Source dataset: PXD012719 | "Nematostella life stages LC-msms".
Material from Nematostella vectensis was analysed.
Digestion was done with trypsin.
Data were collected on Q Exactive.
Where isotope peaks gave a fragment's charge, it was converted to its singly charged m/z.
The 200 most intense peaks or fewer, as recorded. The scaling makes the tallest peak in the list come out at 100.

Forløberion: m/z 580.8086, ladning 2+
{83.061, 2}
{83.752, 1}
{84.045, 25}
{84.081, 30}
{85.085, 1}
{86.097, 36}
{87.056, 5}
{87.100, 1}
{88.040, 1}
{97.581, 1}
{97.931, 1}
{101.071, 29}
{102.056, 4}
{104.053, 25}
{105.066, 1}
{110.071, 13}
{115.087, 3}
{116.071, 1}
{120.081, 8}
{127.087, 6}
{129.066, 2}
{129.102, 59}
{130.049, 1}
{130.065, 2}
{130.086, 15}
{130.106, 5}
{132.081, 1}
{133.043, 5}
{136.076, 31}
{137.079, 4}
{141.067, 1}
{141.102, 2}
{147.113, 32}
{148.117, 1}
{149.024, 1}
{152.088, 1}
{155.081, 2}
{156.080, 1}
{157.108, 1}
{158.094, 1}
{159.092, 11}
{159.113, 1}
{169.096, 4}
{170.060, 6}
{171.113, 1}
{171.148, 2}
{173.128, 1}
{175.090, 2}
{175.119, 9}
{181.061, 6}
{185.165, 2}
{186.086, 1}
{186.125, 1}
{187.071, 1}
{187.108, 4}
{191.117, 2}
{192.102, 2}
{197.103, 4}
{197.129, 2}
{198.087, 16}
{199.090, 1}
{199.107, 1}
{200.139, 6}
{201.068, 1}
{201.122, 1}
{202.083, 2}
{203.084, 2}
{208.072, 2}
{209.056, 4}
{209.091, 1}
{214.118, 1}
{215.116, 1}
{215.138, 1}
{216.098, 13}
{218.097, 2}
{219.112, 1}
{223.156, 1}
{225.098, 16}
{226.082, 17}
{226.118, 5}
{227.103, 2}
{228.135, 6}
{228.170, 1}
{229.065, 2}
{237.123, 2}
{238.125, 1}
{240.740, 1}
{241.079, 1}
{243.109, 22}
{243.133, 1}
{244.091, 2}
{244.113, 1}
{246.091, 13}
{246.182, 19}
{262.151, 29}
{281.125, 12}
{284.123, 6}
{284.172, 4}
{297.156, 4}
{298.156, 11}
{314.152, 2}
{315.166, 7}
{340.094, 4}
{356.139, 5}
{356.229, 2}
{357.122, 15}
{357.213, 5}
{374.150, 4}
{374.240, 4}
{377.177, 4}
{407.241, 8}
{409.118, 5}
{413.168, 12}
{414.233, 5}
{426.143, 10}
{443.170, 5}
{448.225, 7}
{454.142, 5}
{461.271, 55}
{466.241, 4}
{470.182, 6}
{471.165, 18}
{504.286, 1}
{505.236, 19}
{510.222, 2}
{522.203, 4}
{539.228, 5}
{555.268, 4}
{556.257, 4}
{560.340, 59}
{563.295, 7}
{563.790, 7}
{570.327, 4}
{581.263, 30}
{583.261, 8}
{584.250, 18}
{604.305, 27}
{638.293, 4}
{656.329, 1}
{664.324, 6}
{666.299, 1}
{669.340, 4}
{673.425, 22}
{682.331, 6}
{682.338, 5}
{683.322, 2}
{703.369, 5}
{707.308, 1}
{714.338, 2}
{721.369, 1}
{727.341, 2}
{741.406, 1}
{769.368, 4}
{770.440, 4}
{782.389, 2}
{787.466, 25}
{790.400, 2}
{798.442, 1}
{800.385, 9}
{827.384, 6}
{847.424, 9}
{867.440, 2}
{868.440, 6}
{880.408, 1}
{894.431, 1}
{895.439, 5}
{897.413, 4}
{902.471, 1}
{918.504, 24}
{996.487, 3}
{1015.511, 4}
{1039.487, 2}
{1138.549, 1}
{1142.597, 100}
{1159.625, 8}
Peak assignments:
- imm(Q-NH3), 84.045
- imm(K-NH3), 84.081
- imm(K-NH3) 13C, 85.085
- imm(L/I), 86.097
- imm(N), 87.056
- imm(L/I) 13C, 87.100
- a(1), 101.071
- imm(M), 104.053
- y(1)-H2O, 129.102
- y(1)-NH3, 130.086
- y(1), 147.113
- y(1) 13C, 148.117
- int(VS-CO), 159.113
- int(VS-H2O), 169.096
- int(VS), 187.108
- int(SQ-H2O), 198.087
- int(SQ-H2O) 13C, 199.090
- int(NI-CO), 200.139
- a(2), 215.116
- int(SQ), 216.098
- int(NM-CO), 218.097
- b(2)-H2O, 225.098
- b(2)-NH3, 226.082
- int(NI), 228.135
- y(2)-H2O, 228.170
- b(2), 243.109
- b(2) 13C, 244.113
- int(NM), 246.091
- y(2), 246.182
- int(VSQ-H2O), 297.156
- int(VSQ), 315.166
- b(3)-H2O, 356.139
- y(3)-H2O, 356.229
- b(3)-NH3, 357.122
- y(3)-NH3, 357.213
- b(3), 374.150
- y(3), 374.240
- int(NIVS), 414.233
- y(4), 461.271
- b(4)-H2O, 470.182
- b(4)-NH3, 471.165
- y(5), 560.340
- b(5)-H2O, 583.261
- b(5)-NH3, 584.250
- y(6), 673.425
- b(6)-H2O, 682.331
- b(6)-NH3, 683.322
- b(7)-H2O, 769.368
- y(7)-NH3, 770.440
- y(7), 787.466
- y(8), 918.504
- b(9)-H2O, 996.487
Interpretation: QNMNIVSQVK
Reliability: 99%
Modified residues: none
Molecular formula: C48H85N15O16S
Calculated mass: 1159.6019 Da
Precursor error: +0.6 ppm
Explained intensity: 53%
Cleavages seen: 8 of 9
Measured neutral mass: 1159.603 Da